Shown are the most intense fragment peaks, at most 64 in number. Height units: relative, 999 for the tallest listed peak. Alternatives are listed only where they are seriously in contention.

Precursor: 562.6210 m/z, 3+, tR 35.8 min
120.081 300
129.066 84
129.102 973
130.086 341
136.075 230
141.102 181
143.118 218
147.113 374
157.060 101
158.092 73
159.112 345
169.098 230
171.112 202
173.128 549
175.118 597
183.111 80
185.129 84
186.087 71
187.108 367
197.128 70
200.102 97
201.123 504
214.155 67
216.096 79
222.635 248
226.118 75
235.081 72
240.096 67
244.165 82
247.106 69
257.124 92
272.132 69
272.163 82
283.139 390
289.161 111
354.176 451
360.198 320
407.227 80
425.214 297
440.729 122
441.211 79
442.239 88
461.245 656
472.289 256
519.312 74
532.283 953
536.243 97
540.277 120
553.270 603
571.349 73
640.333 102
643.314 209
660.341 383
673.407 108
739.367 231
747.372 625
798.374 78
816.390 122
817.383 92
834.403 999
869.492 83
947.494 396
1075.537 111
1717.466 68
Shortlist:
#1 VSPANAAQISSQATANR [near certain, 99%]
Theoretical neutral mass: 1684.8493 Da | Mass error: -4.8 ppm | Cleavages seen: 12 of 16 | Taxon: Mus musculus
Peak annotations: y1-NH3 158.092; a2 159.112; b2-H2O 169.098; internal-IS-CO 173.128; y1 175.118; internal-IS-H2O 183.111; internal-AN 186.087; b2 187.108; internal-AQ 200.102; internal-IS 201.123; internal-SQ 216.096; internal-ANA 257.124; y2-NH3 272.132; internal-PAN 283.139; y2 289.161; internal-PANA 354.176; y3 360.198; internal-PANAA 425.214; y4 461.245; y5 532.283; b6 540.277; internal-PANAAQ 553.270; y6-NH3 643.314; y6 660.341; b8 739.367; y7 747.372; y8-H2O 816.390; y8-NH3 817.383; y8 834.403; y9 947.494; y10 1075.537

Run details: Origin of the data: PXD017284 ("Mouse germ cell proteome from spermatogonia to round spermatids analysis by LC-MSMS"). Sample from Mus musculus. Experimental condition: material: male germ cells; fraction: fraction 4. The enzyme used for digestion was trypsin. Acquired on Q Exactive HF with HCD.